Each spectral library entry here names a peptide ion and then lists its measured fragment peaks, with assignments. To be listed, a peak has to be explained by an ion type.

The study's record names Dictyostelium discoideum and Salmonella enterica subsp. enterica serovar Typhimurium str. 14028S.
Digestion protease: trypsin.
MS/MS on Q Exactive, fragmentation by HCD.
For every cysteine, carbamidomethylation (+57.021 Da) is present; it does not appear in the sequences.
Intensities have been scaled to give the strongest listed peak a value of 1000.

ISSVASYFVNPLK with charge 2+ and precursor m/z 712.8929
- 120.080[723] imm(F)
- 129.102[140] y1-H2O
- 130.086[112] y1-NH3
- 136.075[181] imm(Y)
- 147.112[419] y1
- 173.128[453] a2
- 183.113[144] b2-H2O
- 201.123[557] b2
- 270.144[805] b3-H2O
- 288.154[139] b3
- 345.177[209] int(SSVA)
- 357.247[972] y3
- 454.263[136] y4-NH3
- 471.289[469] y4
- 570.358[150] y5
- 717.422[413] y6
- 880.478[384] y7
- 967.519[973] y8
- 1038.561[1000] y9
- 1137.606[146] y10
- 1224.642[334] y11
- 1311.669[197] y12
Estimated confidence: almost certain, 99%

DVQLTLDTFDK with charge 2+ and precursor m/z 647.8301
- 101.071[308] imm(Q)
- 120.081[135] imm(F)
- 129.102[98] y1-H2O
- 130.086[58] y1-NH3
- 147.112[89] y1
- 187.107[1000] a2
- 187.143[50] int(LT-CO)
- 197.127[85] int(LT-H2O)
- 214.154[92] int(QL-CO)
- 215.102[346] b2
- 215.138[75] int(LT)
- 228.134[26] int(VQ)
- 242.148[26] int(QL)
- 262.139[135] y2
- 330.165[62] int(TLD)
- 343.160[312] b3
- 409.205[114] y3
- 510.255[236] y4
- 531.774[282] y9-H2O++
- 625.278[240] y5
- 738.367[199] y6
- 839.409[446] y7
- 934.474[54] y8-H2O
- 952.493[314] y8
- 1062.533[48] y9-H2O
- 1063.530[154] y9-NH3
- 1080.547[110] y9
Estimated confidence: almost certain, 99%

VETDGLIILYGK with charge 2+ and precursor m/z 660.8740
- 102.055[188] imm(E)
- 129.102[235] y1-H2O
- 130.086[114] y1-NH3
- 136.076[86] imm(Y)
- 143.117[61] int(GL-CO)
- 147.112[421] y1
- 171.112[114] int(GL)
- 201.123[1000] a2
- 204.134[266] y2
- 217.082[75] int(TD)
- 227.174[93] int(LI)
- 229.118[601] b2
- 367.196[275] y3
- 480.280[211] y4
- 593.361[297] y5
- 706.449[106] y6
- 876.548[120] y8
- 991.573[73] y9
- 1092.626[369] y10
Estimated confidence: almost certain, 99%